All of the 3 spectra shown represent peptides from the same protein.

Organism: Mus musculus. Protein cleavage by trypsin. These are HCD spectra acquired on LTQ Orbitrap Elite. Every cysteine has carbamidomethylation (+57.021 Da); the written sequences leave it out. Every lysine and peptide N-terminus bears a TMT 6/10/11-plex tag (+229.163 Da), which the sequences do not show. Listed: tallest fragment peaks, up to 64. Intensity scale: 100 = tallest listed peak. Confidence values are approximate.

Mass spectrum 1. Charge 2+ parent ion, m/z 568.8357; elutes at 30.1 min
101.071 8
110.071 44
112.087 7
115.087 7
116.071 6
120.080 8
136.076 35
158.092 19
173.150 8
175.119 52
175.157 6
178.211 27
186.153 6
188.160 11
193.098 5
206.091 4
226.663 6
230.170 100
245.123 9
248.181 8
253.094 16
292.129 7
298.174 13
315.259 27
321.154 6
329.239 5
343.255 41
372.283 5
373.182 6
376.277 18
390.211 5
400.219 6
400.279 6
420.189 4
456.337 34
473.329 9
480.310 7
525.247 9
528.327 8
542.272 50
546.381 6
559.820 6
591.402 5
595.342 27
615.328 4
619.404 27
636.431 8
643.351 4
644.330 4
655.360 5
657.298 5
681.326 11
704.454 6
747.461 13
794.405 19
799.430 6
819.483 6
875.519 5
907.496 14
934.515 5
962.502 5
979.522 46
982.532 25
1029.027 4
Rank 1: LLYQQSR, probability 99%
Fragment assignments: imm(Q) (101.071); imm(R-NH3) (112.087); imm(Y) (136.076); y_1-NH3 (158.092); y_1 (175.119); intact tag (230.170); y_2-NH3 (245.123); a_1 (315.259); b_1 (343.255); y_3-NH3 (373.182); y_3 (390.211); internal YQQ (420.189); b_2 (456.337); precursor-H2O^2+ (559.820); a_3 (591.402); b_3 (619.404); y_5 (681.326); b_4 (747.461); y_6 (794.405); b_5 (875.519)
Likely interfering peptide: LHDFGYR, 2+, precursor 568.81. Ions: y_4 (542.272); b_3 (595.342); y_5 (657.298); b_5 (799.430)

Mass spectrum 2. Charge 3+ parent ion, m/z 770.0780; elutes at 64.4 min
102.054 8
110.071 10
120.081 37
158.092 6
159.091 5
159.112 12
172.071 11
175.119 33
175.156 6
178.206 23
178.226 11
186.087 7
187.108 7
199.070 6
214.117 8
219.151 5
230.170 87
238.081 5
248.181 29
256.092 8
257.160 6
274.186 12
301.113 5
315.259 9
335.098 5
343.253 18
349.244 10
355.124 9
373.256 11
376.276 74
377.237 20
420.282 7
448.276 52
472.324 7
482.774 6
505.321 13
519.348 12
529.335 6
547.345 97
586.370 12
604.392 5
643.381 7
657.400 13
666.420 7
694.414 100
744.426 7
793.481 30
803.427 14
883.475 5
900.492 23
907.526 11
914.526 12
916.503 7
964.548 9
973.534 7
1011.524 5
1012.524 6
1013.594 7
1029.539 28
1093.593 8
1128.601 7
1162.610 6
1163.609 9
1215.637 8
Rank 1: FAVFVNGESVEENANVVVR, probability 99%
Fragment assignments: imm(E) (102.054); imm(F) (120.081); y_1-NH3 (158.092); internal SV-CO (159.112); internal NG (172.071); y_1 (175.119); internal NA (186.087); internal SV (187.108); internal VN (214.117); intact tag (230.170); y_2-NH3 (257.160); y_2 (274.186); internal NGE (301.113); a_1 (349.244); y_3 (373.256); b_1 (377.237); a_2 (420.282); b_2 (448.276); y_4 (472.324); a_3 (519.348); b_3-H2O (529.335); b_3 (547.345); y_5 (586.370); y_6 (657.400); a_4 (666.420); b_4 (694.414); b_5 (793.481); y_8 (900.492); b_6 (907.526); b_7 (964.548); y_9-H2O (1011.524); y_9-H2O isotope (1012.524); y_9 (1029.539); b_8 (1093.593); y_10 (1128.601); b_9-H2O (1162.610); y_11 (1215.637)

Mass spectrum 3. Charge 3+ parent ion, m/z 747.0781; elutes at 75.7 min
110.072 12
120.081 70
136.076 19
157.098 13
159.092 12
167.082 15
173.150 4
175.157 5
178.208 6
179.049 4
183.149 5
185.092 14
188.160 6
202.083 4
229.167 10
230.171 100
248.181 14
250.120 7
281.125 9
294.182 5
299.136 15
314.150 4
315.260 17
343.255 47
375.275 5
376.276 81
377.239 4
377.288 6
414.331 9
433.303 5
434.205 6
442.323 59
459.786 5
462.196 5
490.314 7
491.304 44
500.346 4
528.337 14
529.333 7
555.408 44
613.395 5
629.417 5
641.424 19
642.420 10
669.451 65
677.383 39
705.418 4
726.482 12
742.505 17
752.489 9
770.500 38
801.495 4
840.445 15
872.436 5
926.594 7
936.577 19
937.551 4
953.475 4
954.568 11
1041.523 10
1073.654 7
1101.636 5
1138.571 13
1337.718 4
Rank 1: LVLNTPSFPSNYWDK, probability 99%
Fragment assignments: imm(F) (120.081); imm(Y) (136.076); internal PS-CO (157.098); imm(W) (159.092); internal PS-H2O (167.082); internal PS (185.092); internal SN (202.083); intact tag (230.171); internal PSN-H2O (281.125); internal PSN (299.136); a_1 (315.260); b_1 (343.255); y_1 (376.276); a_2 (414.331); b_2 (442.323); internal PSNY (462.196); y_2 (491.304); b_3 (555.408); b_4 (669.451); y_3 (677.383); a_5 (742.505); b_5-H2O (752.489); b_5 (770.500); y_4 (840.445); b_7-H2O (936.577); b_7-NH3 (937.551); y_6 (1041.523); y_7 (1138.571)

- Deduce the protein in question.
  Ryanodine receptor 1 (Ryr1, E9PZQ0).